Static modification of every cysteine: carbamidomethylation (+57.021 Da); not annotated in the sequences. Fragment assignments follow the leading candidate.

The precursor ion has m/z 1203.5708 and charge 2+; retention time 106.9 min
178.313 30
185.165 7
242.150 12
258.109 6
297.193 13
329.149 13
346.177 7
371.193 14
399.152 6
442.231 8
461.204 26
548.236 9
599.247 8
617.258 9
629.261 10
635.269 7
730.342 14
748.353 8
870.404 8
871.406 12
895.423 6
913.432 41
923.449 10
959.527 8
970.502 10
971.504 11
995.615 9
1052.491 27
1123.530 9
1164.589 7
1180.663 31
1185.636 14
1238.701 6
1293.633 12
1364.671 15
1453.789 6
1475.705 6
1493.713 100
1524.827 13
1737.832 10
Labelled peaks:
| m/z | ion |
|---|---|
| 913.432 | y8 |
| 242.150 | b2 +IQ |
| 371.193 | b3 +E |
| 442.231 | b4 +A |
| 1164.589 | b11 |
| 1293.633 | b12 +E |
| 1364.671 | b13 +A |
| 1493.713 | b14 +E |
| 1737.832 | b16 +PF |
| 895.423 | y8-H2O |
| 1475.705 | b14-H2O |
| 258.109 | internal-QE |
| 297.193 | internal-PAK |
| 346.177 | internal-PFT |
| 461.204 | internal-PFTD |
| 548.236 | internal-PFTDS |
| 635.269 | internal-PFTDSS |
First choice: IQEAPAKPEEAEAEPFTDSSLF
Probability: 90%
Mods: none
Chemical formula: C107H160N24O39
Theoretical neutral mass: 2405.1275 Da
Error: -0.2 ppm
Share of listed intensity explained: 52%
Backbone bonds with an ion: 8 of 21
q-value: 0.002
From protein: Polypeptide N-acetylgalactosaminyltransferase 18 (GALNT18, Q6P9A2)
Location: 77-98
Termini: one end was not made by the enzyme

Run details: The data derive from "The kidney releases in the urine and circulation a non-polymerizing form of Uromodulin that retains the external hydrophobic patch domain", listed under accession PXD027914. Species: Homo sapiens. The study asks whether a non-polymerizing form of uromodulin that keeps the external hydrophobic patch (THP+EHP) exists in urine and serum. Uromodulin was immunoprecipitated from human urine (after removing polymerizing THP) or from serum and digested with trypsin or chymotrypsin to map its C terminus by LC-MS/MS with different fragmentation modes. The sample: method: Orbitrap Fusion Lumos, chymotrypsin digest, EThcD. Protein digestion was performed with chymotrypsin. Fragmentation was done with HCD.